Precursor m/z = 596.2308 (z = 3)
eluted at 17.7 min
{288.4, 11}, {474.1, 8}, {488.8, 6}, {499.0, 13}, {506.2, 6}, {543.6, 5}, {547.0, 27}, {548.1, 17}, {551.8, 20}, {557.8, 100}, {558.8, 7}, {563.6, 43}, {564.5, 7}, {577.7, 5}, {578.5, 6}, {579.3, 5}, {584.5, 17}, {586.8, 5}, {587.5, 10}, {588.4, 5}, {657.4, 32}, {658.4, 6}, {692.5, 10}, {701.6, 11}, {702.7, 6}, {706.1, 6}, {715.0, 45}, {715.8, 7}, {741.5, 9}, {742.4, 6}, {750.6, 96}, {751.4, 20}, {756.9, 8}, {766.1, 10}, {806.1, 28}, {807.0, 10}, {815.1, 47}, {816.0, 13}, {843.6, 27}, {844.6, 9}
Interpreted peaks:
  750.6 y13++
  815.1 y14++
  715.0 y12++
  563.6 prec-H3PO4+++
  657.4 y11++
  806.1 y14-H2O++
  843.6 y15++
  551.8 y10-H3PO4++
  701.6 y13-H3PO4++
  288.4 b3+
  766.1 y14-H3PO4++
  587.5 b6+
  741.5 y13-H2O++
  488.8 y8++
  506.2 y4+
  706.1 y12-H2O++
Ranking:
* TGEADLSHTSS[+79.9663]DDESR: 35%
* TGEADLSHTS[+79.9663]SDDESR: 30%
* TGEADLSHTSSDDES[+79.9663]R: 15%
* TGEADLS[+79.9663]HTSSDDESR: 10%
The fragments leave the site open.
From protein: Obscurin (Obscn, A2AAJ9)
Organism: Mus musculus
Neutral mass: 1785.671 Da

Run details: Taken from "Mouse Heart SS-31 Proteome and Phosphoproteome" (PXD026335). Organism(s): Mus musculus. Recorded for this sample: material: heart; extract: phosphopeptide enrichment (Fe-IMAC); method: LTQ Orbitrap Velos, CID ion trap MS/MS. Digest: trypsin. These are CID spectra. Fragment tolerance: 0.5 m/z.